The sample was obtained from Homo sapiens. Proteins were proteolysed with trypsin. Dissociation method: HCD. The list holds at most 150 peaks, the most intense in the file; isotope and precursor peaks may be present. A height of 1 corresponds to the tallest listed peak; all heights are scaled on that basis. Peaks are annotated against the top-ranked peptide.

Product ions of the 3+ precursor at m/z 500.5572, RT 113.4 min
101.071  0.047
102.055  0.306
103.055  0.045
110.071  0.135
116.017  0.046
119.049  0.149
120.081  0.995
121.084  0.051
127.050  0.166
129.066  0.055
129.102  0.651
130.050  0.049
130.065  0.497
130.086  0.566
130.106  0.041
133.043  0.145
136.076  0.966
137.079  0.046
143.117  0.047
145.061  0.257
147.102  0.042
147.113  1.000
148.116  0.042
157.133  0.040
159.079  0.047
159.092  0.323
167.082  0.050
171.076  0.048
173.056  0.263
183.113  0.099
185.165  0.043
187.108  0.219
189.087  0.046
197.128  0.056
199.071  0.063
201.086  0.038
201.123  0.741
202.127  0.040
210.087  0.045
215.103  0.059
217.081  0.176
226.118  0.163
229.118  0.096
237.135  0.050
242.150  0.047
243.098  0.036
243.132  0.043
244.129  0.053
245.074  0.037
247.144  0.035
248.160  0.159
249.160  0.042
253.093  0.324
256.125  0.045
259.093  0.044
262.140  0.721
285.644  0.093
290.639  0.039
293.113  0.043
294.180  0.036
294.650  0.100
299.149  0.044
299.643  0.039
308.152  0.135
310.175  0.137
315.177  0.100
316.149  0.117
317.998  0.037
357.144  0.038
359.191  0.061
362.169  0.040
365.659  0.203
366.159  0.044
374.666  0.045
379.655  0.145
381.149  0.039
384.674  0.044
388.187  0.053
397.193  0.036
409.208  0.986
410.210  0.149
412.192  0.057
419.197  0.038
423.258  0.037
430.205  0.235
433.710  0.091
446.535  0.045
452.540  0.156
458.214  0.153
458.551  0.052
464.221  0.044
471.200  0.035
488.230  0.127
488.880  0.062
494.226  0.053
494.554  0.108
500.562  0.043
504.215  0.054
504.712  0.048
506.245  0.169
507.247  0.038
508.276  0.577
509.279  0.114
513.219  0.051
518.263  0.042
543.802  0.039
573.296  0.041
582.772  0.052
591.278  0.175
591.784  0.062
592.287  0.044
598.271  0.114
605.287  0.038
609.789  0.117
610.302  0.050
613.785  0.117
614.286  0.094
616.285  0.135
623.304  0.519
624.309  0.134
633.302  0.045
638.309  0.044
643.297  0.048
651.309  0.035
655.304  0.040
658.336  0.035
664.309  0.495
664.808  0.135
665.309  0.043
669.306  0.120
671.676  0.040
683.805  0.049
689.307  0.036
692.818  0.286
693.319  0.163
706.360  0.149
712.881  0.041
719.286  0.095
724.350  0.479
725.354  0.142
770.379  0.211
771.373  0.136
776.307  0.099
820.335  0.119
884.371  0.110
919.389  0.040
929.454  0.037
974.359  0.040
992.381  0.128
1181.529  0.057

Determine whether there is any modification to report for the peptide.
Yes, the peptide has carbamidomethylation on C6.

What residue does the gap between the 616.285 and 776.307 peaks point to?
Observed difference: 160.022. Matching residue: cysteine (C) with carbamidomethylation. Residue mass: 160.031.

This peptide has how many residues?
Peptide length = 12 residues.

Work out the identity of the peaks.
y1 at 147.113 | imm(F) at 120.081 | y3 at 409.208 | y2 at 262.140 | y1-H2O at 129.102 | y4 at 508.276 | y1-NH3 at 130.086 | y5 at 623.304 | y10++ at 664.309 | y6 at 724.350 | imm(W) at 159.092 | y11++ at 692.818 | b2 at 173.056 | a2 at 145.061 | b4 at 430.205 | internal DV-CO at 187.108 | internal TD at 217.081 | y11++ iso1 at 693.319 | y3 iso1 at 410.210 | imm(C(cam)) at 133.043 | b6-H2O++ at 379.655 | y6 iso1 at 725.354 | b5 at 616.285 | y10++ iso1 at 664.808 | y5 iso1 at 624.309 | b8 at 992.381 | y9++ at 613.785 | internal TDV at 316.149 | b5-H2O at 598.271 | y4 iso1 at 509.279 | prec-H2O+++ at 494.554 | internal GTR at 315.177 | b6 at 776.307 | y9++ iso1 at 614.286 | internal TD-H2O at 199.071 | internal DV at 215.103 | b4-H2O at 412.192 | y2-H2O at 244.129 | imm(F) iso1 at 121.084 | internal TD-CO at 189.087 | y10++ iso2 at 665.309 | y1 iso1 at 148.116 | y10-H2O++ at 655.304 | internal DVF at 362.169 | b5-H2O++ at 299.643 | y5-H2O at 605.287 | internal VF at 247.144

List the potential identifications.
DGTRWC(+57.02)TDVFDK - 99%

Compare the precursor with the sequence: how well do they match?
The expected m/z is 500.5576, making the error -0.9 ppm.